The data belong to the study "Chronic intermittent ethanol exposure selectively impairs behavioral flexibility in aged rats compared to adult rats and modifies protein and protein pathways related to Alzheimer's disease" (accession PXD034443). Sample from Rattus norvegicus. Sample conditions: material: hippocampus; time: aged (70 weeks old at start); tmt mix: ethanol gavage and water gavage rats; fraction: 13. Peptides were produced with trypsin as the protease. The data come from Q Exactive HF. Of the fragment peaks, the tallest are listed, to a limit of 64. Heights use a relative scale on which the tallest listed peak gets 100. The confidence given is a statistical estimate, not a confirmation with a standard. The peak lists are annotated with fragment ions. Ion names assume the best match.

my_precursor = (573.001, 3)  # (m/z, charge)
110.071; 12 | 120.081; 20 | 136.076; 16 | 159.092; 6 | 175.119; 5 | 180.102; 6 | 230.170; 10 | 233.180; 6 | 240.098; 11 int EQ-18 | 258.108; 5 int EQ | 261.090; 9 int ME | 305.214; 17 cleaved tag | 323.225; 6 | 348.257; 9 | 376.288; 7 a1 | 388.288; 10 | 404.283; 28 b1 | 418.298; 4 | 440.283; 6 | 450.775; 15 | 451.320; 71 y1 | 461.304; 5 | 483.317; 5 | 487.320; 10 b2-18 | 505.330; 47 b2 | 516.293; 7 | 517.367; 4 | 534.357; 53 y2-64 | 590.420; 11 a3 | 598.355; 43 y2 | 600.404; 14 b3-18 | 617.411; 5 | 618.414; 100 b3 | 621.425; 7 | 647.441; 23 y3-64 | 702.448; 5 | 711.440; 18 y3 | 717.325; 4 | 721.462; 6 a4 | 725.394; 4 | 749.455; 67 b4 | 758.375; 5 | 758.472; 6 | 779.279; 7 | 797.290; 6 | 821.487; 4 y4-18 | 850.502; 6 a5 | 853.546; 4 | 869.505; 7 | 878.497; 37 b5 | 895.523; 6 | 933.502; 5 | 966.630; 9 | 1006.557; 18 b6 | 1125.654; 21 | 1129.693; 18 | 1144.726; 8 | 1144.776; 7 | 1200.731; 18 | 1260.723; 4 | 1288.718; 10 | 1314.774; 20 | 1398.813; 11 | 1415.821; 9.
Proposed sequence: [TMTpro]-VTLMEQLM[Oxidation]K[TMTpro]
How sure: 99%
Modified residues: a TMTpro tag on the N-terminus, oxidation on M8 and a TMTpro tag on K9; Chemical formula: C63[13C]14H135N13[15N]4O21S2; Calculated monoisotopic mass: 1715.9811 Da; Intensity explained: 63%; Cleavages seen: 8 of 8; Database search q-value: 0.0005